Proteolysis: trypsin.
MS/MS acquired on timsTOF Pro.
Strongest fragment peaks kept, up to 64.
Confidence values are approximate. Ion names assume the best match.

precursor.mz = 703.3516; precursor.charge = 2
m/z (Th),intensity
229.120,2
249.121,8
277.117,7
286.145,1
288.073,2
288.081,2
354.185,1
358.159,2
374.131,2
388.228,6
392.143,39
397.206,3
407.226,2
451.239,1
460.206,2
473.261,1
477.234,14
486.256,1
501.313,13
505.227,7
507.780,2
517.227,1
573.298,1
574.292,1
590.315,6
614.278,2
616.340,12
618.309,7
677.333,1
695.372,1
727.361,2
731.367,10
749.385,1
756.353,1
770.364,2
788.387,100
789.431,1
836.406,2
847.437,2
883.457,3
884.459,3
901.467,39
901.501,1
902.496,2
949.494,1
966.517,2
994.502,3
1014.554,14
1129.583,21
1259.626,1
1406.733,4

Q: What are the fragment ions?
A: 388.228 y3+ +NVR; 501.313 y4+ +I; 616.340 y5+ +D; 731.367 y6+ +D; 788.387 y7+ +G; 901.467 y8+ +L; 451.239 y8++; 1014.554 y9+ +L; 507.780 y9++; 1129.583 y10+ +D; 277.117 b2+ +FE; 392.143 b3+ +D; 505.227 b4+ +L; 618.309 b5+ +L; 883.457 y8-H2O+; 374.131 b3-H2O+; 249.121 a2+; 477.234 a4+; 590.315 a5+; 229.120 internal DL; 288.081 internal GDD; 358.159 internal EDL; 884.459 y8-H2O+ isotope

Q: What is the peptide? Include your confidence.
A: FEDLLGDDINVR (confidence 99%)

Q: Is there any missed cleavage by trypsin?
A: Zero missed sites.

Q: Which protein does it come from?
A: Cartilage acidic protein 1-like (LOC113075101, A0A6P6N5F2, Carassius auratus), residues 145 to 156 (other genes whose proteins hold it: 18).

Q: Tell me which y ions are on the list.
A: y3, y4, y5, y6, y7, y8, y9 and y10.